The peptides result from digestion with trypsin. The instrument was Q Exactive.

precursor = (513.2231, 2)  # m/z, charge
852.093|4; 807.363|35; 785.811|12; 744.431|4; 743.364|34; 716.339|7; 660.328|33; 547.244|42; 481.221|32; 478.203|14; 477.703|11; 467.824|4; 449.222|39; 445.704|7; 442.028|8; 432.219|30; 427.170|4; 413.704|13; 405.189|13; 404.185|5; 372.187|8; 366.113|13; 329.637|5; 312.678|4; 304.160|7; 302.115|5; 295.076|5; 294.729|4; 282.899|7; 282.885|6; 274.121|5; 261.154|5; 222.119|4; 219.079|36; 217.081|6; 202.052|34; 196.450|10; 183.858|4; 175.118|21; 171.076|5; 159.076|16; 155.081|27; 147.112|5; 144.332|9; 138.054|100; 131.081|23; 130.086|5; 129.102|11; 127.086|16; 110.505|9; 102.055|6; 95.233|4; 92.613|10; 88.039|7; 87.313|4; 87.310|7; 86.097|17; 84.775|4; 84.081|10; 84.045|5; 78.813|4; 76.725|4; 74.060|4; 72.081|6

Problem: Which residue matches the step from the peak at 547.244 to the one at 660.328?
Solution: They sit 113.084 apart, and that matches leucine or isoleucine (L/I) (residue mass 113.084).

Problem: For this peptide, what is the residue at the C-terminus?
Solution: R, that is, arginine.

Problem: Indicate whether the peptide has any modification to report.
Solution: Yes, oxidation on M2 and oxidation on M3.

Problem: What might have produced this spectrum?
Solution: AM[Oxidation]M[Oxidation]LDQER (0.99)

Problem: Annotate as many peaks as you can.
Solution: 175.118 [y1]; 304.160 [y2]; 432.219 [y3]; 547.244 [y4]; 660.328 [y5]; 807.363 [y6]; 404.185 [y6++]; 477.703 [y7++]; 219.079 [b2]; 366.113 [b3]; 743.364 [y6-CH4SO]; 372.187 [y6-CH4SO++]; 445.704 [y7-CH4SO++]; 155.081 [b2-CH4SO]; 302.115 [b3-CH4SO]; 481.221 [precursor-CH4SO++]; 84.045 [imm. E-H2O]; 86.097 [imm. L/I]; 88.039 [imm. D]; 102.055 [imm. E]

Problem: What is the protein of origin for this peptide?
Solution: Ezrin b (EZR, A0A671VIE1), residues 445 to 452.

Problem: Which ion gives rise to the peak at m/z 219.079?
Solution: m/z 219.079 is due to b2, that is, the first 2 residues (AM), charge 1+.